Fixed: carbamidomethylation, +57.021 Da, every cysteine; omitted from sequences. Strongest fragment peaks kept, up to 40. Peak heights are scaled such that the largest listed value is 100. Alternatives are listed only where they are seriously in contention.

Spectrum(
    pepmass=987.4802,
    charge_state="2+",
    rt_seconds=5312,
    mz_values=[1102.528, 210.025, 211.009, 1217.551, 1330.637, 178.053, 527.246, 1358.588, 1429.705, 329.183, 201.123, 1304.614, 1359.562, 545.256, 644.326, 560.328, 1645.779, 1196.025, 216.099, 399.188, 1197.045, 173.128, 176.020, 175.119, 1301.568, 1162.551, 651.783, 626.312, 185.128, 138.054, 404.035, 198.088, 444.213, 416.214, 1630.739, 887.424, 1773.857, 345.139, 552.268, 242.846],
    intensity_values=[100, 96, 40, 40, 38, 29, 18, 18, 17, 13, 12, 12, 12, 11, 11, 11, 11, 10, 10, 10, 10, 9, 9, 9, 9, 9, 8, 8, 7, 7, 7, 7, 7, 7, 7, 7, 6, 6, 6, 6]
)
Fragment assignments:
y(1) +R 175.119
y(4) +WKA 560.328
y(9) 1102.528
y(10) +D 1217.551
y(11) +I 1330.637
y(12) +V 1429.705
y(14) +SE 1645.779
y(15)++ +Q 887.424
b(2) +TV 201.123
b(3) +Q 329.183
b(4) +S 416.214
b(5) +E 545.256
b(6) +V 644.326
b(4)-NH3 399.188
b(5)-H2O 527.246
b(6)-H2O 626.312
a(2) 173.128
int(QS-H2O) 198.088
int(QS) 216.099
int(QSE) 345.139
Assignment: TVQSEVIDPNSEDWKAR (confidence 0.99)
PTMs: none
Explained intensity: 53%
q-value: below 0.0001
Measured neutral mass: 1972.946 Da
Order not fixed by the main ion series: T1-V2, P9-D13, W14-A16

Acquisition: Sample: Arabidopsis thaliana. Sample details: material: seedlings, GFP immunoprecipitate. The digestion used trypsin. Analysis was carried out on Q Exactive Plus.